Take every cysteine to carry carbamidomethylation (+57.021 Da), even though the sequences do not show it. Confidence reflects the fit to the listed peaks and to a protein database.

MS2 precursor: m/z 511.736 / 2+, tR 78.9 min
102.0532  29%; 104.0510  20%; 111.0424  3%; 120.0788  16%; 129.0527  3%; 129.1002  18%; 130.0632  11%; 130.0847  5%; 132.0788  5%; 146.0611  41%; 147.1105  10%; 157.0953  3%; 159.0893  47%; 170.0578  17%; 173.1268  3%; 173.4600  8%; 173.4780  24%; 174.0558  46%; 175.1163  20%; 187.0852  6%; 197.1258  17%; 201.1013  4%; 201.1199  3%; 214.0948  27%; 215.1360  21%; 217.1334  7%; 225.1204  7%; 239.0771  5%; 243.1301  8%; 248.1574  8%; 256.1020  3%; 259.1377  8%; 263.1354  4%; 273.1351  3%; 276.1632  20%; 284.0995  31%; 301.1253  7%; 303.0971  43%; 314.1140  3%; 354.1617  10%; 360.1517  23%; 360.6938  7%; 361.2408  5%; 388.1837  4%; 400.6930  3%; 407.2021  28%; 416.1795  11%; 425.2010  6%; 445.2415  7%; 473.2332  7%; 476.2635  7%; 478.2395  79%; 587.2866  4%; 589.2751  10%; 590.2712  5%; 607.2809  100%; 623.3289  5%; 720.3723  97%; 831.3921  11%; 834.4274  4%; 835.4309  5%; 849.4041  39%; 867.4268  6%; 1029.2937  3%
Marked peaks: 175.1163 (y1 +R); 276.1632 (y2 +T); 407.2021 (y3 +M); 478.2395 (y4 +A); 607.2809 (y5 +E); 720.3723 (y6 +L); 849.4041 (y7 +E); 425.2010 (y7^2); 174.0558 (b1 +[Acetyl]-M); 303.0971 (b2 +E); 416.1795 (b3 +L); 259.1377 (y2-NH3); 589.2751 (y5-H2O); 831.3921 (y7-H2O); 146.0611 (a1); 388.1837 (a3); 215.1360 (int(EL-CO)); 225.1204 (int(EL-H2O)); 243.1301 (int(EL)); 102.0532 (Imm-E); 104.0510 (Imm-M)
Assignment: [Acetyl]-MELEAMTR (prob. 99%)
Monoisotopic mass: 1021.4573 Da
Share of listed intensity explained: 62%
Backbone bonds with an ion: 7 of 7
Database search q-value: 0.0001
Source protein: Dolichyl-diphosphooligosaccharide-protein glycosyltransferase subunit TMEM258 (H4Q32_018738, A0ABQ8LFT2)
Measured neutral mass: 1021.457 Da
Order taken from the database: none

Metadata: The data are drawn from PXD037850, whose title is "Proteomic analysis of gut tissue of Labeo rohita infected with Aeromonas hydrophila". Sample species: Labeo rohita. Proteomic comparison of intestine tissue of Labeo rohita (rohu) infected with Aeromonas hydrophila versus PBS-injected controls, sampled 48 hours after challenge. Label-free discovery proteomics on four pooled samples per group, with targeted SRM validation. Conditions of this sample: material: intestine tissue; treatment: vehicle (PBS injection); time: 48 hours post infection. Enzyme: trypsin. Acquisition: HCD on Orbitrap Fusion.